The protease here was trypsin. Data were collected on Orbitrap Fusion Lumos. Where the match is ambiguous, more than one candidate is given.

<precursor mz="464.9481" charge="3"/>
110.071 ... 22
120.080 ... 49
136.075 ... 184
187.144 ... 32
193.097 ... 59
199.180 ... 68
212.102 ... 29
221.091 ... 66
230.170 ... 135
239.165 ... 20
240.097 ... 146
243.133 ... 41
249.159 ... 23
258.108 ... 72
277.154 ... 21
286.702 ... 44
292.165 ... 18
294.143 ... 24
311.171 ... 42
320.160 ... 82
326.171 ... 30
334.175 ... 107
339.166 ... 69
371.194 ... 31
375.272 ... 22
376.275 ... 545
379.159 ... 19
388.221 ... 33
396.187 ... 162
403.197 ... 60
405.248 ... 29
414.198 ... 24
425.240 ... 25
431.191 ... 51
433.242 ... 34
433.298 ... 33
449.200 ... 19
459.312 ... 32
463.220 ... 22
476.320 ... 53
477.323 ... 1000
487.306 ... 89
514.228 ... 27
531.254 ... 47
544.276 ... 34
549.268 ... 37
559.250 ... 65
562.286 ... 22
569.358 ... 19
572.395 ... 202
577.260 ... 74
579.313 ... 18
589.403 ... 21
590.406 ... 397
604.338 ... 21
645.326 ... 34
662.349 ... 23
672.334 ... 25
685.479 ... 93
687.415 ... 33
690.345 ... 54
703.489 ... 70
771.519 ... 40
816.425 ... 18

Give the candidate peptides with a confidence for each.
EQVGYLLLTK(tmt)
Confidence in the match: 0.99

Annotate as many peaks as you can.
immonium Y (136.08); internal-GY-CO (193.10); internal-GY (221.09); intact tag (230.17); y2++ (239.17); b2-H2O+ (240.10); internal-YL-CO (249.16); b2+ (258.11); internal-YL (277.15); y3-H2O++ (286.70); internal-VGY (320.16); internal-GYL (334.18); b3-H2O+ (339.17); y1+ (376.28); b4-H2O+ (396.19); b4+ (414.20); internal-VGYL (433.24); y2-H2O+ (459.31); y2+ (477.32); a5+ (549.27); b5-H2O+ (559.25); y3-H2O+ (572.40); b5+ (577.26); y3+ (590.41); a6+ (662.35); b6-H2O+ (672.33); y4-H2O+ (685.48); b6+ (690.35); y4+ (703.49)

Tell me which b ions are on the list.
b2, b4, b5 and b6.

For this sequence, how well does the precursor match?
The calculated value is m/z 464.9482, and the resulting error is -0.2 ppm.

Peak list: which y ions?
y1, y2, y3 and y4.